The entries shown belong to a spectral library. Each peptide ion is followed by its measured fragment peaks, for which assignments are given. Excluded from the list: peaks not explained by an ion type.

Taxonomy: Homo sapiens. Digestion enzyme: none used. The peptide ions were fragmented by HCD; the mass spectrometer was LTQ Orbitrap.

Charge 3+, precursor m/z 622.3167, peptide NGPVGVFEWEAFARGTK
• 120.0804 → 592 = F immonium
• 127.0863 → 156 = internal-GP-CO
• 129.1019 → 611 = y1-H2O+
• 144.0763 → 158 = a2+
• 147.1124 → 91 = y1+
• 155.0811 → 196 = internal-GP
• 159.0912 → 402 = W immonium
• 169.1329 → 470 = internal-PV-CO
• 172.0711 → 129 = b2+
• 197.1277 → 133 = internal-PV
• 249.1223 → 144 = internal-FE-CO
• 252.0969 → 293 = b3-NH3+
• 254.1492 → 174 = internal-GPV
• 269.1234 → 179 = b3+
• 277.1170 → 244 = internal-FE
• 304.1640 → 140 = internal-GVF
• 316.1279 → 89 = internal-EW
• 353.2169 → 114 = internal-PVGV
• 408.1844 → 107 = b5-NH3+
• 433.2068 → 141 = internal-GVFE
• 532.3183 → 282 = y5+
• 533.2759 → 191 = y9++
• 565.2929 → 101 = y15+++
• 565.6266 → 123 = y15+++ iso1
• 588.7947 → 79 = y10-H2O++
• 597.7979 → 133 = y10++
• 629.3289 → 90 = internal-PVGVFE
• 671.3317 → 575 = y11++
• 679.3868 → 460 = y6+
• 720.8661 → 151 = y12++
• 749.3753 → 1000 = y13++
• 798.9095 → 332 = y14++
• 847.4365 → 155 = y15++
• 861.4553 → 83 = y8-H2O+
• 879.4649 → 697 = y8+
• 1065.5442 → 734 = y9+
• 1194.5845 → 381 = y10+
• 1341.6523 → 332 = y11+
Posterior probability: 99%

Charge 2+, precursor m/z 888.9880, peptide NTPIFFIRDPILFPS
• 120.0805 → 244 = F immonium
• 188.1018 → 88 = a2+
• 203.1019 → 1000 = y2+
• 216.0964 → 108 = b2+
• 324.2268 → 58 = internal-PIL
• 350.1694 → 167 = y3+
• 1057.5975 → 71 = y9+
• 1104.5818 → 150 = b9+
• 1204.6636 → 70 = y10+
• 1314.7125 → 101 = b11+
• 1351.7367 → 99 = y11+
• 1399.7999 → 200 = a12+
• 1427.7964 → 197 = b12+
• 1546.8792 → 267 = a13+
• 1561.8761 → 66 = y13+
• 1562.8768 → 88 = y13+ iso1
• 1574.8727 → 206 = b13+
Posterior probability: 99%

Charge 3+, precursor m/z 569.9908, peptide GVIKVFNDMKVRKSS
• 120.0805 → 65 = F immonium
• 129.1020 → 1000 = a2+
• 157.0968 → 91 = b2+
• 193.0816 → 21 = y2+
• 219.1485 → 37 = internal-VF-CO
• 228.1702 → 17 = internal-KV
• 242.1855 → 104 = a3+
• 247.1429 → 26 = internal-VF
• 270.1805 → 37 = b3+
• 321.1752 → 22 = y3+
• 341.2535 → 32 = internal-VIK
• 352.7231 → 52 = y6++
• 377.1448 → 30 = internal-FND
• 398.2756 → 20 = b4+
• 418.2434 → 244 = y7++
• 475.7580 → 26 = y8++
• 476.2136 → 29 = internal-VFND
• 477.2774 → 86 = y4+
• 479.3330 → 25 = b5-H2O+
• 480.2645 → 55 = y12+++
• 497.3439 → 80 = b5+
• 517.9594 → 69 = y13+++
• 532.7785 → 68 = y9++
• 563.9875 → 20 = precursor-H2O+++
• 564.3163 → 39 = precursor-NH3+++
• 576.3453 → 253 = y5+
• 597.3047 → 18 = y10-H2O++
• 597.7988 → 29 = y10-NH3++
• 606.3123 → 254 = y10++
• 644.4147 → 26 = b6+
• 646.8416 → 25 = y11-H2O++
• 647.3368 → 42 = y11-NH3++
• 655.8467 → 417 = y11++
• 704.4407 → 214 = y6+
• 710.8893 → 30 = y12-H2O++
• 711.3840 → 81 = y12-NH3++
• 719.8942 → 465 = y12++
• 767.9251 → 35 = y13-NH3++
• 776.4360 → 204 = y13++
• 835.4809 → 99 = y7+
• 873.4816 → 100 = b8+
• 950.5095 → 65 = y8+
• 1064.5503 → 80 = y9+
• 1194.5961 → 17 = y10-NH3+
• 1211.6172 → 94 = y10+
• 1310.6838 → 40 = y11+
Posterior probability: 99%

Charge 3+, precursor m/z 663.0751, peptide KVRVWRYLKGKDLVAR
• 112.0866 → 51 = R-NH3 immonium
• 136.0754 → 130 = Y immonium
• 175.1185 → 327 = y1+
• 186.1232 → 50 = internal-KG
• 384.2703 → 40 = b3+
• 413.2628 → 79 = b6++
• 458.3076 → 333 = y4+
• 573.3336 → 77 = y5+
• 615.3882 → 52 = b9++
• 620.3736 → 40 = y15+++
• 657.3981 → 1000 = precursor-NH3+++
• 707.9391 → 44 = b11++
• 752.9385 → 42 = y12++
• 756.9432 → 52 = b12-NH3++
• 757.4486 → 68 = b12-NH3++ iso1
• 758.4502 → 219 = y7+
• 765.4539 → 378 = b12++
• 802.4749 → 69 = y13++
• 802.9772 → 93 = y13++ iso1
• 871.5303 → 44 = b14++
• 886.5441 → 93 = y8+
• 907.0540 → 123 = b15++
• 907.5503 → 151 = b15++ iso1
• 921.5480 → 80 = y15-NH3++
• 1084.6389 → 46 = b8-NH3+
• 1162.6891 → 54 = y10+
Posterior probability: 99%

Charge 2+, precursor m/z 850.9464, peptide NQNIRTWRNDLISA
• 159.0912 → 75 = W immonium
• 177.0860 → 87 = y2+
• 201.1222 → 45 = internal-IS
• 226.0811 → 84 = b2-NH3+
• 243.1074 → 191 = b2+
• 357.1505 → 100 = b3+
• 535.2847 → 79 = b8++
• 592.3052 → 50 = b9++
• 626.3327 → 71 = b5+
• 641.3045 → 275 = b10-NH3++
• 649.8187 → 1000 = b10++
• 697.8490 → 61 = b11-NH3++
• 706.3622 → 126 = b11++
• 762.9020 → 75 = b12++
• 763.4010 → 93 = b12++ iso1
• 806.4184 → 67 = b13++
• 806.9129 → 83 = b13++ iso1
• 841.9382 → 191 = precursor-H2O++
• 842.4303 → 480 = precursor-NH3++
• 913.4625 → 48 = b7+
• 974.5021 → 42 = y8+
• 1052.5308 → 38 = b8-NH3+
• 1075.5458 → 88 = y9+
• 1214.6305 → 62 = y10-NH3+
• 1281.6038 → 203 = b10-NH3+
• 1327.7030 → 44 = y11-NH3+
• 1394.6853 → 135 = b11-NH3+
• 1441.7423 → 80 = y12-NH3+
Posterior probability: 99%

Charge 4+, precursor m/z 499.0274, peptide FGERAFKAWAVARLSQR
• 120.0804 → 955 = F immonium
• 159.0912 → 177 = W immonium
• 175.1184 → 117 = y1+
• 177.1015 → 46 = a2+
• 187.0860 → 41 = b2-H2O+
• 205.0966 → 55 = b2+
• 230.1278 → 86 = internal-AW-CO
• 258.1226 → 108 = internal-AW
• 365.7171 → 46 = y6++
• 390.2080 → 44 = y3+
• 415.2524 → 189 = y7++
• 418.7228 → 46 = b7++
• 445.2360 → 186 = b8-H2O++
• 450.7708 → 827 = y8++
• 454.2415 → 240 = b8++
• 478.2743 → 36 = y12+++
• 490.2394 → 67 = b4+
• 503.2926 → 74 = y4+
• 533.2826 → 188 = a5+
• 535.2961 → 35 = b14+++
• 543.8105 → 1000 = y9++
• 553.9879 → 49 = y14+++
• 561.2753 → 105 = b5+
• 579.3290 → 975 = y10++
• 597.0026 → 85 = y15+++
• 597.3359 → 103 = y15+++ iso1
• 616.0093 → 758 = y16+++
• 642.3691 → 38 = y5-NH3+
• 643.3757 → 137 = y11++
• 680.3497 → 183 = a6+
• 708.3442 → 260 = b6+
• 713.4036 → 123 = y6-NH3+
• 812.4723 → 68 = y7-NH3+
• 836.4392 → 237 = b7+
• 883.5090 → 82 = y8-NH3+
• 907.4755 → 79 = b8+
Posterior probability: 99%